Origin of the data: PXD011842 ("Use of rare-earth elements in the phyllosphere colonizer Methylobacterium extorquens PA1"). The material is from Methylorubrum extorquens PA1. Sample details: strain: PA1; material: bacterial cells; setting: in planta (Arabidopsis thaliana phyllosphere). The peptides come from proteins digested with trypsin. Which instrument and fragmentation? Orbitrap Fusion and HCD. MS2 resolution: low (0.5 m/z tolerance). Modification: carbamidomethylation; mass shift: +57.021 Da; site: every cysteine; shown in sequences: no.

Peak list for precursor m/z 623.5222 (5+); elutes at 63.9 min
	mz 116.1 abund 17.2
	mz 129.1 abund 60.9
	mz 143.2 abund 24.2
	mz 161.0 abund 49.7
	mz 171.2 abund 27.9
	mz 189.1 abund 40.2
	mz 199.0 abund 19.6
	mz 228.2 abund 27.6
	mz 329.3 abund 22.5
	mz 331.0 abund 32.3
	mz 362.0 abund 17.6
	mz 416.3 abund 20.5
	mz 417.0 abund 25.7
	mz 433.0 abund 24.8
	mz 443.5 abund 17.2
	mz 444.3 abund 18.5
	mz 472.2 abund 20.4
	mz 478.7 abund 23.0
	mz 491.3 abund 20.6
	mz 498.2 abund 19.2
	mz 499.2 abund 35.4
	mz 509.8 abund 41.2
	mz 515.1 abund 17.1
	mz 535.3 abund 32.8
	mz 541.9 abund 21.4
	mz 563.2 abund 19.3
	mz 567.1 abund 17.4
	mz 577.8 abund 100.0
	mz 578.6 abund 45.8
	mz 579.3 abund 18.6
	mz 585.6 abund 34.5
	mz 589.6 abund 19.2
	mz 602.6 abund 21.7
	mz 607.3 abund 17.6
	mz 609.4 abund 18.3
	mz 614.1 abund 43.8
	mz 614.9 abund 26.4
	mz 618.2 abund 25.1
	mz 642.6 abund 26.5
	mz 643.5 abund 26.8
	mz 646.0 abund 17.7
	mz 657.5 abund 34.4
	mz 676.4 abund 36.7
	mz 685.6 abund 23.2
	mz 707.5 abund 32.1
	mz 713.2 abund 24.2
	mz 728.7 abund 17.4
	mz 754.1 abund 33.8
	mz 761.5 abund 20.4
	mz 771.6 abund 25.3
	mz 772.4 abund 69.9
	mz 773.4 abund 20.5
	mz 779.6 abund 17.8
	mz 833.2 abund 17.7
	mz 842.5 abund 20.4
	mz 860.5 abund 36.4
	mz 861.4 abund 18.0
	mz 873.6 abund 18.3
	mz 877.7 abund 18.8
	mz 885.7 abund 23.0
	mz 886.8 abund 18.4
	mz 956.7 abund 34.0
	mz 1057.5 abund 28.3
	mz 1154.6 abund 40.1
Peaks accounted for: 362.0 -> y3 +QSK, 499.2 -> y4 +H, 657.5 -> y6 +SA, 772.4 -> y7 +D, 885.7 -> y8 +L, 443.5 -> y8++, 956.7 -> y9 +A, 1057.5 -> y10 +T, 1154.6 -> y11 +P, 577.8 -> y11++, 541.9 -> y15+++, 877.7 -> y16++ +M, 585.6 -> y16+++, 676.4 -> y19+++ +TGD, 189.1 -> b2 +TS, 761.5 -> b7, 860.5 -> b8 +V, 129.1 -> y1-H2O, 171.2 -> b2-H2O, 842.5 -> b8-H2O, 161.0 -> a2, 773.4 -> y7 isotope, 861.4 -> b8 isotope
Proposed sequence: TSDELKSVVQTGDMKLNLPTALDSAHQSK, probability 99%
Modifications: none; Theoretical neutral mass: 3112.5710 Da; Share of listed intensity explained: 45%; Bonds covered: 14 of 28; Protein: DUF305 domain-containing protein (BK022_13360, A0A1S1P4R1); Species: Methylorubrum extorquens; Precursor neutral mass: 3112.575 Da; Stretches of unproven order: T1-S2, D3-S7, V9-Q10, T11-D13, K15-L18, S24-A25, Q27-K29